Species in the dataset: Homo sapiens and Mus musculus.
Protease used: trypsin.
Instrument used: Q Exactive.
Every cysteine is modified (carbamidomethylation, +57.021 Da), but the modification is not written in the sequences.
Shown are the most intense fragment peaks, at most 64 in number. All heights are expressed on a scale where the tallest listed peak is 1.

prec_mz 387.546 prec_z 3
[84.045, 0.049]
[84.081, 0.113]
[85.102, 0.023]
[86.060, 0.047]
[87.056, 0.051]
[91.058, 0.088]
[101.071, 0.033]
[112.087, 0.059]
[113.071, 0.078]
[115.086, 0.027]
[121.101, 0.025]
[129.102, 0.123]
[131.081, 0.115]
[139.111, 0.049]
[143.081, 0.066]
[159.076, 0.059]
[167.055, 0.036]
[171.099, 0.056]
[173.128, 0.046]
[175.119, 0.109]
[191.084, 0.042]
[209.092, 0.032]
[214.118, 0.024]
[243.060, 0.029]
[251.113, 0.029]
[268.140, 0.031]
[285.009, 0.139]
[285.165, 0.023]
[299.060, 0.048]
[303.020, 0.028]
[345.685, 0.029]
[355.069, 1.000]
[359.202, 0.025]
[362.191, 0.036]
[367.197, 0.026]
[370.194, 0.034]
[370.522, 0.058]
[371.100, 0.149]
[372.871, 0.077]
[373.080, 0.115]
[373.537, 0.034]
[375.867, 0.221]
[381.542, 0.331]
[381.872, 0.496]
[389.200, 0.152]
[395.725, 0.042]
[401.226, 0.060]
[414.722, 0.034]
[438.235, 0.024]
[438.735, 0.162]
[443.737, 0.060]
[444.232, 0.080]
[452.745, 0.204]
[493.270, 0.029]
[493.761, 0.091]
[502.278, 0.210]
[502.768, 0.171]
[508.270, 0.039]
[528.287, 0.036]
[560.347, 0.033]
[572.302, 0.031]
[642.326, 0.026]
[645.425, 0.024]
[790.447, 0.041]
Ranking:
  QRVSGNTSRR [almost certain]
Calculated monoisotopic mass: 1159.6170 Da
Matched intensity: 30%
Order not shown by the fragments: Q1-R2, T7-R9
Ion assignments: {"381.872": "parent-NH3+++", "381.542": "parent-H2O+++", "438.735": "y8++", "389.200": "y7++", "175.119": "y1", "493.761": "b9++", "401.226": "y3-NH3", "112.087": "immonium R-NH3", "87.056": "immonium N", "84.045": "immonium Q-NH3", "508.270": "y9-NH3++", "528.287": "b5", "101.071": "a1", "268.140": "b2-NH3", "345.685": "y6++", "642.326": "b6", "285.165": "b2"}